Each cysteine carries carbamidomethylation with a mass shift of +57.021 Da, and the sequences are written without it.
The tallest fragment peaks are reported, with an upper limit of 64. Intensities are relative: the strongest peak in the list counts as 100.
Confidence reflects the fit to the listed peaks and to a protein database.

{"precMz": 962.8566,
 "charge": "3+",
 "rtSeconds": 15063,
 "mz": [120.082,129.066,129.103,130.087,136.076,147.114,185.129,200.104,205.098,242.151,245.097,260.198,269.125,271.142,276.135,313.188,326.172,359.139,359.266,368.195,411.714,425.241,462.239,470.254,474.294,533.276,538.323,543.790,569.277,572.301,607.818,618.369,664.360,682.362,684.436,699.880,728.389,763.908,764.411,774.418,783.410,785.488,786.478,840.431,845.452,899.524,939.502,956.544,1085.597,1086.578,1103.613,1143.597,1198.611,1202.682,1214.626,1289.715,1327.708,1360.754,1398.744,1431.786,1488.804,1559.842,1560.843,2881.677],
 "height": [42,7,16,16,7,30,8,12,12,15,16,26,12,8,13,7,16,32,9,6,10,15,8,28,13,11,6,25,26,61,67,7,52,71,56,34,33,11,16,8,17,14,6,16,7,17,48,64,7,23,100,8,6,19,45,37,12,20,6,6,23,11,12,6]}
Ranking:
1. PM(ox)NPLITGVFGAIAGAASVFGNTPLDVIK | confident, 99%
Mods: oxidation on M2 | Formula: C132H212N32O38S | Calculated monoisotopic mass: 2885.5361 Da | Precursor mass error: +4.1 ppm | Bonds covered: 25 of 28 | Neutral mass: 2885.548 Da
Annotation: imm(F) = 120.082; internal GA = 129.066; y1-H2O = 129.103; y1-NH3 = 130.087; y1 = 147.114; internal AI = 185.129; internal AGA = 200.104; internal FG = 205.098; internal GAI = 242.151; b2 = 245.097; y2 = 260.198; internal AGAA = 271.142; internal FGA = 276.135; internal GAIA = 313.188; internal PLD = 326.172; b3 = 359.139; y3 = 359.266; internal PLDV = 425.241; y4 = 474.294; internal PLDVI = 538.323; y10-NH3^2 = 543.790; b5 = 569.277; b6 = 682.362; y6 = 684.436; b7 = 783.410; y7 = 785.488; b8 = 840.431; y8 = 899.524; b9 = 939.502; y9 = 956.544; y10-H2O = 1085.597; b10 = 1086.578; y10 = 1103.613; b11 = 1143.597; y11 = 1202.682; b12 = 1214.626; y12 = 1289.715; b13 = 1327.708; y13 = 1360.754; b14 = 1398.744; y14 = 1431.786; y15 = 1488.804; y16 = 1559.842; y16 isotope = 1560.843

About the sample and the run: The sample was sourced from Homo sapiens. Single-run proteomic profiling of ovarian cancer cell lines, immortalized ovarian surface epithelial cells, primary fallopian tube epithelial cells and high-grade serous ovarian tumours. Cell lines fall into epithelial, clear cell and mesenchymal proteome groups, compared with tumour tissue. Conditions of this sample: material: cell line; clinical group: cervical cancer; strain: ME180C13. Enzymatic digestion was performed using trypsin. These are HCD spectra.